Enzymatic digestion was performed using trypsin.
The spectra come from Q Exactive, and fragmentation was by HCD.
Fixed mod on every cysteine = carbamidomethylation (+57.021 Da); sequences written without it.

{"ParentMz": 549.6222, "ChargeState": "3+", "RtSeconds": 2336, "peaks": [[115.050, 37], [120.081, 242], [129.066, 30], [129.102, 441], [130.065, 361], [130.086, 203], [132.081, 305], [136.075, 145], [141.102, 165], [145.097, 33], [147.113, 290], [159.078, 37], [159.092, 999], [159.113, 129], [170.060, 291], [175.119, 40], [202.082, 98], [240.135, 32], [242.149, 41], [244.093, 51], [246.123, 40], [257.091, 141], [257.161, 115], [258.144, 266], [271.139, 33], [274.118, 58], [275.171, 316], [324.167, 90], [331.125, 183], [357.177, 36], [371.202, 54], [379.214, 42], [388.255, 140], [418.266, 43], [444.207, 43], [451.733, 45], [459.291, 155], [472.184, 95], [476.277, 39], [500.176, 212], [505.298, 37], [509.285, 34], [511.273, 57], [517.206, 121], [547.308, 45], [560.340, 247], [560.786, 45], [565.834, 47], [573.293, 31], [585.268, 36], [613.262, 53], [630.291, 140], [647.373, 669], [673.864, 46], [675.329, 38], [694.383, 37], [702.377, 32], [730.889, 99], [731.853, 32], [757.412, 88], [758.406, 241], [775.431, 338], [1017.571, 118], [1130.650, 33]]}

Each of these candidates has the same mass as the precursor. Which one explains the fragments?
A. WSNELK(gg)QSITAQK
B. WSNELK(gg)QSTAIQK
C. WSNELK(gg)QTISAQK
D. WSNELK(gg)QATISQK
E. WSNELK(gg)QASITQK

B, that is, WSNELK(gg)QSTAIQK. Totals of matched b and y ions: 13 for A, 15 for B, 12 for C, 12 for D and 12 for E.

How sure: confident
Fragment assignments:
  147.113 y1
  275.171 y2
  388.255 y3
  459.291 y4
  560.340 y5
  647.373 y6
  775.431 y7
  1017.571 y8
  509.285 y8++
  1130.650 y9
  565.834 y9++
  730.889 y12++
  274.118 b2
  517.206 b4
  630.291 b5
  129.102 y1-H2O
  130.086 y1-NH3
  257.161 y2-H2O
  258.144 y2-NH3
  757.412 y7-H2O
  758.406 y7-NH3
  379.214 y7-H2O++
  500.176 b4-NH3
  613.262 b5-NH3
  246.123 a2
  202.082 int SN
  242.149 int IQ
  244.093 int NE
  331.125 int SNE
  357.177 int NEL
  371.202 int K(gg)Q
  444.207 int SNEL
  159.092 imm. W